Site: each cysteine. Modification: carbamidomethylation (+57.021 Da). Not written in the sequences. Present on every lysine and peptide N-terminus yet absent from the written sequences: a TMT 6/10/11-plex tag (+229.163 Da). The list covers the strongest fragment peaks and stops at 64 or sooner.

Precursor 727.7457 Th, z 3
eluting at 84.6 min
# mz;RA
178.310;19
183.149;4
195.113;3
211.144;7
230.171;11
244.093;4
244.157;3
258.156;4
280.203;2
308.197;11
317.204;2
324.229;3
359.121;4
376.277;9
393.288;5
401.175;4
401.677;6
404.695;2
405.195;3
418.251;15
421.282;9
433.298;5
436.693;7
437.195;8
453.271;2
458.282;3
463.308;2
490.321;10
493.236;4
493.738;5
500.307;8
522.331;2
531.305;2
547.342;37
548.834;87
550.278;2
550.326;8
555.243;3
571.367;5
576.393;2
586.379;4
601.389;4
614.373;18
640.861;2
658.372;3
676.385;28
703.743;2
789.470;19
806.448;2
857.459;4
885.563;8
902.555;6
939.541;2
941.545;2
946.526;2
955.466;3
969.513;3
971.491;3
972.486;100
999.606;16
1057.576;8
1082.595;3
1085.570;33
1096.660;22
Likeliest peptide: STPVNEDIPPLLEGGGK (0.99)
PTMs: only the fixed ones | Precursor mass error: +2.7 ppm | Bond coverage: 14 of 16 | Neutral mass: 2180.215 Da | Residues the ladder does not order: P3-V4, N5-E6
Fragment assignments: IP-CO internal (183.149) | PP internal (195.113) | IP internal (211.144) | intact tag (230.171) | NE internal (244.093) | IPP internal (308.197) | b1 (317.204) | PLL internal (324.229) | NED internal (359.121) | y1 (376.277) | b2 (418.251) | IPPL internal (421.282) | y2 (433.298) | PLLE internal (453.271) | y3 (490.321) | y8^2 (500.307) | y4 (547.342) | y9^2 (548.834) | PPLLE internal (550.326) | PVNED internal (555.243) | a4 (586.379) | b4 (614.373) | y5-H2O (658.372) | y5 (676.385) | y6 (789.470) | b6 (857.459) | y7 (902.555) | b7-NH3 (955.466) | b7 (972.486) | y8 (999.606) | a8 (1057.576) | b8 (1085.570) | y9 (1096.660)

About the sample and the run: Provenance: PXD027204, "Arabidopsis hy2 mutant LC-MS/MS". The sample is from Arabidopsis thaliana. Experimental condition: strain: Col-4; material: seedlings; genotype: wild type; medium: half-strength Murashige and Skoog, 1% sucrose, agar; fraction: 5. Digestion: trypsin. These are HCD spectra acquired on Orbitrap Fusion Lumos.